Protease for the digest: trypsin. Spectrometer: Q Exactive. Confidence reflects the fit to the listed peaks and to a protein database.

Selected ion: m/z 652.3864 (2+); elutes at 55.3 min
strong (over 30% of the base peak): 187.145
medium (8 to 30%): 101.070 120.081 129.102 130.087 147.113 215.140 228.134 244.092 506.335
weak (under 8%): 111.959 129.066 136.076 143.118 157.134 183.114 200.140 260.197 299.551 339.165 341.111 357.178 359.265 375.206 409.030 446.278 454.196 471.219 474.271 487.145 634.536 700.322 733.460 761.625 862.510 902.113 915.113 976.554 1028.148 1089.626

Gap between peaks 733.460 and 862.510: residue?
The spacing of 129.050 matches glutamate (E), whose residue mass is 129.043.

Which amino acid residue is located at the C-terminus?
Lysine (K)

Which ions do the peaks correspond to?
immonium F 120.081, y1-H2O 129.102, y1-NH3 130.087, y1 147.113, a2 187.145, int(IN-CO) 200.140, b2 215.140, int(IN) 228.134, int(NE) 244.092, y2 260.197, int(INE-H2O) 339.165, int(INE) 357.178, y3 359.265, int(GGIF) 375.206, y4 506.335, y7 733.460, y8 862.510, y9 976.554, y10 1089.626

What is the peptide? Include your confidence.
TIINEGGIFVIK
Reliability: near certain, 99%

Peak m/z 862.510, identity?
The signal at m/z 862.510 is annotated y8: the last 8 residues (EGGIFVIK), charge 1+.